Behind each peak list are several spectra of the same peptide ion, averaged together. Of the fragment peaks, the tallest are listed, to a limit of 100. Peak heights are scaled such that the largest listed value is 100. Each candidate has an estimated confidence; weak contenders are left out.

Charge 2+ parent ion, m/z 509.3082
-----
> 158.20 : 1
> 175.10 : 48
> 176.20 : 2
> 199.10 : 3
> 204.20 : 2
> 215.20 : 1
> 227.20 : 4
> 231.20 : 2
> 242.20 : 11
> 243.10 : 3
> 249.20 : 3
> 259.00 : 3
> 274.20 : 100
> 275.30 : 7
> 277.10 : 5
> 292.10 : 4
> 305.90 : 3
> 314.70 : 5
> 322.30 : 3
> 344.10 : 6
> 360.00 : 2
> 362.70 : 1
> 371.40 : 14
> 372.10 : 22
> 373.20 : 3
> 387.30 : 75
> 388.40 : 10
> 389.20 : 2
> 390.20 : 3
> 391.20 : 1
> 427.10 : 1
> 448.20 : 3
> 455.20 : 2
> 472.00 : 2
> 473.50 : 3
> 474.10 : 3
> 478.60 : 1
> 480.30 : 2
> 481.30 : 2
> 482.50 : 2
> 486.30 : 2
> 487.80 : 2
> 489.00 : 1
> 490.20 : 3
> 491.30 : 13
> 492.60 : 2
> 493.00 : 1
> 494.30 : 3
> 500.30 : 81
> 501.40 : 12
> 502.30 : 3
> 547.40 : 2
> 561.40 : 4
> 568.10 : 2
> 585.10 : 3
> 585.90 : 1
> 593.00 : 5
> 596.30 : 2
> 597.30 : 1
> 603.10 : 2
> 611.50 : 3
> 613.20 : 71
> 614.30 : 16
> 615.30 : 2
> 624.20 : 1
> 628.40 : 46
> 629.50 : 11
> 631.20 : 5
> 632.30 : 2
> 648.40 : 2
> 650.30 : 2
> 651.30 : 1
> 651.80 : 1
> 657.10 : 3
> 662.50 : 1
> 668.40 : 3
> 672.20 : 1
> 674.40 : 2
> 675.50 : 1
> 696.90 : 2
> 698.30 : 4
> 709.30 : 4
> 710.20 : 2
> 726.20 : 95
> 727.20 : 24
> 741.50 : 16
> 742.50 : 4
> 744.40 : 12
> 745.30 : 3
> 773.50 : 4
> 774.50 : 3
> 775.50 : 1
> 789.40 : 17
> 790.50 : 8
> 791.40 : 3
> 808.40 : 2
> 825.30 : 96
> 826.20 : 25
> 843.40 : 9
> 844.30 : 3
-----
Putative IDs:
1. EFIQLLVR: very high
Molecular formula: C48H80N12O12; Calculated monoisotopic mass: 1016.6019 Da; Explained intensity: 38%; Residues whose order the peaks leave open: E1-F2, Q4-L5
Peaks accounted for: y1 at 175.10 | a2 at 249.20 | b2-H2O at 259.00 | y2 at 274.20 | b2 at 277.10 | y6++ at 371.40 | b3-H2O at 372.10 | y3 at 387.30 | y3 13C at 388.40 | b3 at 390.20 | y5 at 628.40 | y5 13C at 629.50 | y6 at 741.50 | y6 13C at 742.50 | b6 at 744.40 | b6 13C at 745.30 | b7 at 843.40 | b7 13C at 844.30

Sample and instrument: Organism(s): Rattus norvegicus. The peptide ions were fragmented by CID. MS2 resolution: low (0.5 m/z tolerance).